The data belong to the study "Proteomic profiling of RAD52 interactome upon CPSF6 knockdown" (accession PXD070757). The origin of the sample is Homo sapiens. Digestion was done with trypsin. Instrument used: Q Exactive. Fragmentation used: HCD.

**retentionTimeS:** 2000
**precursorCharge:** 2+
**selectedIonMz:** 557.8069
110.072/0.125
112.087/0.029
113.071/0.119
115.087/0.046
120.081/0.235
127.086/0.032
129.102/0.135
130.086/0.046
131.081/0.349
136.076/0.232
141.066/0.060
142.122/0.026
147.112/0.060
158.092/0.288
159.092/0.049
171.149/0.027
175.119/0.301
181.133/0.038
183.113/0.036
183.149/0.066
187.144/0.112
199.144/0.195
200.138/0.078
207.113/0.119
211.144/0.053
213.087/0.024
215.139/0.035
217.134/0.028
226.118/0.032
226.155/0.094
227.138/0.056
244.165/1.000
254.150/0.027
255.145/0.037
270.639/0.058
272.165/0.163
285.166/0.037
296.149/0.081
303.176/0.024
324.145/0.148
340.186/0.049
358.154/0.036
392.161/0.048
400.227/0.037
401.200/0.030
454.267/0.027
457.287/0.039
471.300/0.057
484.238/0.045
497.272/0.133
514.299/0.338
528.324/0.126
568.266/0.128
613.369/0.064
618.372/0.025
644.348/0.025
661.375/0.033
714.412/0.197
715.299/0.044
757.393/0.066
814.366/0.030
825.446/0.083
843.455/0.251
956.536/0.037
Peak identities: {"y1": 175.119, "y4": 514.299, "y5": 613.369, "y6": 714.412, "y7": 843.455, "y8": 956.536, "b2": 272.165, "b3": 401.200, "y1-NH3": 158.092, "y3-NH3": 400.227, "y4-NH3": 497.272, "y7-H2O": 825.446, "b2-H2O": 254.150, "b4-H2O": 484.238, "a1": 131.081, "a2": 244.165, "internal-PL-CO": 183.149, "internal-PL": 211.144, "internal-PLE": 340.186, "immonium R-NH3": 112.087}
Possible sequences:
1. [+57.0215]-TLETVPLER | 0.85
2. anything else | 0.15
Modified residues: carbamidomethylation on the N-terminus
Elemental formula: C48H83N13O17
Theoretical neutral mass: 1113.6030 Da
Mass error: -3.4 ppm
Matched intensity: 53%
Bonds covered: 6 of 8
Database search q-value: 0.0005
Observed mass: 1113.599 Da
Order taken from the database: P6-E8